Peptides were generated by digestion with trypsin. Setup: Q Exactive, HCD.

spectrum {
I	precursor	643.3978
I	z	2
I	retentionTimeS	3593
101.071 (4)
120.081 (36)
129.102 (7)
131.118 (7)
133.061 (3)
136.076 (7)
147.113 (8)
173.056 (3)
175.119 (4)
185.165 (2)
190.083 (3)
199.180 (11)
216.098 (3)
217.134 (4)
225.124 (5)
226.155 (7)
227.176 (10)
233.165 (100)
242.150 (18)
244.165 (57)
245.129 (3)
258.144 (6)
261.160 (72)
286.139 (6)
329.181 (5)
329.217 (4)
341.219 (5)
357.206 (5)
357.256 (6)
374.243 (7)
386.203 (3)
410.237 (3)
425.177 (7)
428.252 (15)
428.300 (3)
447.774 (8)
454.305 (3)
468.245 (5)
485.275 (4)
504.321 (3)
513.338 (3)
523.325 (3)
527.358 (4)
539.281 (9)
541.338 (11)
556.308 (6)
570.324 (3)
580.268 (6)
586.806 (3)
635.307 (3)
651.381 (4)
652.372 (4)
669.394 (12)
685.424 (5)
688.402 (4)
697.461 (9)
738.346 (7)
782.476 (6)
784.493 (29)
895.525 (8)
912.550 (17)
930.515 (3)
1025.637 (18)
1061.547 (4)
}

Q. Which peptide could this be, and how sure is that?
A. FIIQSGLVAIPK
Estimated confidence: 99%

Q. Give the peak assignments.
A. 101.071 is imm. Q; 120.081 is imm. F; 129.102 is y1-H2O; 147.113 is y1; 199.180 is int. II-CO; 216.098 is int. QS; 226.155 is y2-H2O; 227.176 is int. II; 233.165 is a2; 242.150 is int. IQ; 244.165 is y2; 258.144 is int. SGL; 261.160 is b2; 329.181 is int. IQS; 341.219 is int. GLVA; 374.243 is b3; 386.203 is int. IQSG; 447.774 is y9-H2O++; 485.275 is b4-NH3; 504.321 is y10-H2O++; 527.358 is y5; 697.461 is y7; 784.493 is y8; 895.525 is y9-NH3; 912.550 is y9; 1025.637 is y10

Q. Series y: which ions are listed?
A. y1, y2, y5, y7, y8, y9 and y10.

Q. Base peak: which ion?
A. The peak at m/z 233.165 belongs to a2, i.e. the first 2 residues (FI), charge 1+, minus CO.

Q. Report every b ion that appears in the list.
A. b2 and b3.